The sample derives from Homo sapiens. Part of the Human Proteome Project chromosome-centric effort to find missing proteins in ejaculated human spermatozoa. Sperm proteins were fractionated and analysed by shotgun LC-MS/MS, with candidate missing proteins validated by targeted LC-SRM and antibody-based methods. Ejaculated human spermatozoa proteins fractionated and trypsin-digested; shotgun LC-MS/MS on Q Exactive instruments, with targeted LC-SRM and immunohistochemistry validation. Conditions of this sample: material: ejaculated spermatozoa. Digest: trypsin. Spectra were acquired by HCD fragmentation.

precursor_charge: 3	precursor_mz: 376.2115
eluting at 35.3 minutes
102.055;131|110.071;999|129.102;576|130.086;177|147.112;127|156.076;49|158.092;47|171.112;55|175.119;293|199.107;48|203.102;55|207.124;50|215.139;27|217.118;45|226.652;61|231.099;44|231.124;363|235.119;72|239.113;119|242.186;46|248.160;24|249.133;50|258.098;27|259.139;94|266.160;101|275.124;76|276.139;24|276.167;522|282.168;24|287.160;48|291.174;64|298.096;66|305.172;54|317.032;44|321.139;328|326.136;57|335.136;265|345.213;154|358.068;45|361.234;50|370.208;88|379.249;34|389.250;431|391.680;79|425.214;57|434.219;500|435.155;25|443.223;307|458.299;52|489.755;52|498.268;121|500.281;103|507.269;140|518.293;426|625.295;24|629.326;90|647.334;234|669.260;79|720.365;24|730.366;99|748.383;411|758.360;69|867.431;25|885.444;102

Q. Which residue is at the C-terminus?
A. Arginine (R).

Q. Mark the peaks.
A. H immonium 110.071, y2 276.167, y7-H2O 2+ 434.219, y3 389.250, y4 518.293, y6 748.383, y7 2+ 443.223, y1 175.119, y5 647.334, y8 2+ 507.269, E immonium 102.055, y8-H2O 2+ 498.268, int HT 239.113, y4-H2O 500.281, y7 885.444, int KH 266.160, y6-H2O 730.366, y2-NH3 259.139, y5-H2O 629.326, precursor-H2O 3+ 370.208, int TE-CO 203.102, b5 2+ 305.172, b3-H2O 361.234, y1-NH3 158.092, b2 242.186, int TE 231.099, b3 379.249, int IT 215.139, y7-H2O 867.431, b6-H2O 720.365

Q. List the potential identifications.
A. LKHTEEITR (near certain, 99%)

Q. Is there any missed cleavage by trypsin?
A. 1 skipped, after K2.

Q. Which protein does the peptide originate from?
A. Dynein regulatory complex subunit 4 (GAS8, O95995), residues 165 to 173.

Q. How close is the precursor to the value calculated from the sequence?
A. m/z (calc) = 376.2120; error = -1.4 ppm.

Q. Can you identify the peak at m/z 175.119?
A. What appears at m/z 175.119 is y1, namely the last residue (R), charge 1+.